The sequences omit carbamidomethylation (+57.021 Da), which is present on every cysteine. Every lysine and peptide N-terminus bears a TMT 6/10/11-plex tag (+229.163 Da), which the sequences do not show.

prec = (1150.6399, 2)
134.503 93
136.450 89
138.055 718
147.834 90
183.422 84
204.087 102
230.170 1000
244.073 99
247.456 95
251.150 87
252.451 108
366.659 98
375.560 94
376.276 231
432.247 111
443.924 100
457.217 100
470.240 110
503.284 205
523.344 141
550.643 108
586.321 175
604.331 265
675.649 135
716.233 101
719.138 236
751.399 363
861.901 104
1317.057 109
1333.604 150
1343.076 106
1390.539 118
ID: MAATFIGNSTAIQELFK
Reliability: 0.90
Mods: only the fixed ones; Formula: C99[13C]8H172N22[15N]2O29S; Monoisotopic mass: 2299.2652 Da; Error: +0.0 ppm; Share of listed intensity explained: 44%; Cleavages seen: 6 of 16; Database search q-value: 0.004; Order not fixed by the main ion series: M1-A2, I6-L15
Ion assignments:
134.503 93 (?)
136.450 89 (?)
138.055 718 (?)
147.834 90 (?)
183.422 84 (?)
204.087 102 (?)
230.170 1000 (tag ion)
244.073 99 (?)
247.456 95 (?)
251.150 87 (?)
252.451 108 (?)
366.659 98 (?)
375.560 94 (?)
376.276 231 (y1)
432.247 111 (b2)
443.924 100 (?)
457.217 100 (?)
470.240 110 (?)
503.284 205 (b3)
523.344 141 (y2)
550.643 108 (?)
586.321 175 (b4-H2O)
604.331 265 (b4)
675.649 135 (?)
716.233 101 (?)
719.138 236 (?)
751.399 363 (b5)
861.901 104 (?)
1317.057 109 (?)
1333.604 150 (?)
1343.076 106 (?)
1390.539 118 (?)

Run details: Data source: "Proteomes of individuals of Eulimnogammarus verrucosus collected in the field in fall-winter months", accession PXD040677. The sample: organism: Eulimnogammarus verrucosus; material: whole body; setting: lake littoral, field collected. The protein sample was treated with trypsin for digestion. Which instrument? Q Exactive HF. These are deconvoluted peaks, so an ion of higher charge, the precursor included, can appear at its 1+ m/z.